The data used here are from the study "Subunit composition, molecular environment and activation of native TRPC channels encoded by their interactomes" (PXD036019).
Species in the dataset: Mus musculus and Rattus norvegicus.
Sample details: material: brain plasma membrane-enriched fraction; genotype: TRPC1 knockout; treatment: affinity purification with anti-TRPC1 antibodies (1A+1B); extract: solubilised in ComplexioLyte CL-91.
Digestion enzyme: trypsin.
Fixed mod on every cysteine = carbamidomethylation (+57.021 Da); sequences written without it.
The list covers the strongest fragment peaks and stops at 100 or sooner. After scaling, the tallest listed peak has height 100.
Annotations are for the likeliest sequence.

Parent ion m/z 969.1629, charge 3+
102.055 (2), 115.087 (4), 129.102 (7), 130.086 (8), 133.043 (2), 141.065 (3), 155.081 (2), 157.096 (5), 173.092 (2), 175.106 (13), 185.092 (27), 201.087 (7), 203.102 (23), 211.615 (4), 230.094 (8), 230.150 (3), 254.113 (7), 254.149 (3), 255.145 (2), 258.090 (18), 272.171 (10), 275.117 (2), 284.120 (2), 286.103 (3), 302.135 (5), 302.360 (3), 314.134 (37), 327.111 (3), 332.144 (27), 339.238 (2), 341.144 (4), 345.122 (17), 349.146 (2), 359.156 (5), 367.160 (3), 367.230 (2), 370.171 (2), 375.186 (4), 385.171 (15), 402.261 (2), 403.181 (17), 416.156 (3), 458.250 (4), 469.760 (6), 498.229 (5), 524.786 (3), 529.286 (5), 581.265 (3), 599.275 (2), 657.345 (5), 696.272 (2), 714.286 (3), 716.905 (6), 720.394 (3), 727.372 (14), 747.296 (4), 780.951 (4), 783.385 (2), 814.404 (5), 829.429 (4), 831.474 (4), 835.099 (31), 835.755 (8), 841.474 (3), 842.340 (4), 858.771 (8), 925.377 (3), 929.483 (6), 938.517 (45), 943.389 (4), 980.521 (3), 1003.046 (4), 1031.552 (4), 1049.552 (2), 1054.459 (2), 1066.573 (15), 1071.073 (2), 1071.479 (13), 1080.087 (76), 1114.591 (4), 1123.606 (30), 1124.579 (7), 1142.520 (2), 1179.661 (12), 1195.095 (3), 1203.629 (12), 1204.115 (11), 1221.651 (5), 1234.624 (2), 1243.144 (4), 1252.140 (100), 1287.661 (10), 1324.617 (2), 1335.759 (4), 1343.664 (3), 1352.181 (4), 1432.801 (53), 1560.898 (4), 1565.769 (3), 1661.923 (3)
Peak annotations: immonium E = 102.055, int(GV-CO) = 129.102, immonium C(cam) = 133.043, int(PG) = 155.081, int(GV) = 157.096, int(EA-CO) = 173.092, a2 = 175.106, b2-H2O = 185.092, int(EA) = 201.087, b2 = 203.102, int(PC-CO) = 230.094, int(TK) = 230.150, int(PGV) = 254.149, y2-NH3 = 255.145, int(PC) = 258.090, y2 = 272.171, int(TEA-H2O) = 284.120, int(TEA) = 302.135, b3-H2O = 314.134, int(PCS-H2O) = 327.111, b3 = 332.144, int(PCS) = 345.122, int(PGVI) = 367.230, int(PGSQ) = 370.171, a4 = 375.186, b4-H2O = 385.171, b4 = 403.181, int(APCS) = 416.156, y3 = 458.250, y8++ = 469.760, int(PGSQQ) = 498.229, y4 = 529.286, int(PGSQQT) = 599.275, y5 = 657.345, y13++ = 716.905, b7 = 747.296, y14++ = 780.951, y15++ = 831.474, y7 = 841.474, y24+++ = 858.771, y8 = 938.517, y18++ = 1003.046, y19++ = 1031.552, y9-NH3 = 1049.552, y9 = 1066.573, y20-H2O++ = 1071.073, y20++ = 1080.087, y21-H2O++ = 1114.591, y21++ = 1123.606, y10 = 1179.661, y22-NH3++ = 1195.095, y22++ = 1203.629, y22++ isotope = 1204.115, y23-H2O++ = 1243.144, y23++ = 1252.140, y24++ = 1287.661, y12 = 1335.759, y25-NH3++ = 1343.664, y25++ = 1352.181, y13 = 1432.801, y14 = 1560.898
Interpretation: TTEAPCSPGSQQTKPGVIQPLAQAWPR
Match probability: 0.99
Modified residues: only the fixed ones
Explained intensity: 79%
Observed mass: 2904.467 Da